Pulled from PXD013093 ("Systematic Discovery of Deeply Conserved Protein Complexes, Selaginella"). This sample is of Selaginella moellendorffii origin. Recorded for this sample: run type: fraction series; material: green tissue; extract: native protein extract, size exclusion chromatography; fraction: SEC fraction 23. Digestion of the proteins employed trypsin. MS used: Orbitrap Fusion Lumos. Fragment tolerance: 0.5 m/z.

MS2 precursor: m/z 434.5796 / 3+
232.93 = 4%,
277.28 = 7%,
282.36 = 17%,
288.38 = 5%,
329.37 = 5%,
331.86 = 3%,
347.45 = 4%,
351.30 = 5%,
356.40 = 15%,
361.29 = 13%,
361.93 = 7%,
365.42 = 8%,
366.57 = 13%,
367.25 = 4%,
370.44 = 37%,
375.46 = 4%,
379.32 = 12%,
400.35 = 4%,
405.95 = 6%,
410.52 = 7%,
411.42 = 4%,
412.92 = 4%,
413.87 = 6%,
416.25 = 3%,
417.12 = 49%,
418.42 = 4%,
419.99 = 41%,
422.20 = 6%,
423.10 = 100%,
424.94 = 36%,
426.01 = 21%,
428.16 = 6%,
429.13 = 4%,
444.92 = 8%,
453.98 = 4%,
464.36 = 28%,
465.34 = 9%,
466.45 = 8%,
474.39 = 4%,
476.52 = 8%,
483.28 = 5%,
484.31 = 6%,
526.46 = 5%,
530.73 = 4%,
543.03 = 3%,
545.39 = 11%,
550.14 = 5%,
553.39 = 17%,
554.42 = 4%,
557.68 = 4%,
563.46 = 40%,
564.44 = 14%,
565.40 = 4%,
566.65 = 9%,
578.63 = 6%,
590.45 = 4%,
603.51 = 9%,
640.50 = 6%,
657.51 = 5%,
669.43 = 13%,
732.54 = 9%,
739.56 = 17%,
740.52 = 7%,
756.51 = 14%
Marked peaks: y3 351.30, y4 464.36, y5 563.46, y5 2+ 282.36, y10 2+ 566.65, b5 553.39, b6 640.50, b7 739.56, b7 2+ 370.44, b8 2+ 419.99, b9 2+ 476.52, y5-H2O 545.39, y7-NH3 732.54, b7-H2O 2+ 361.29, y4 13C 465.34, b5 13C 554.42, y5 13C 564.44, b7 13C 740.52
ID: GLRPESVVLM[+15.9949]GK (prob. 99%)
Formula: C56H100N16O17S
Theoretical neutral mass: 1300.7173 Da
Backbone bonds with an ion: 6 of 11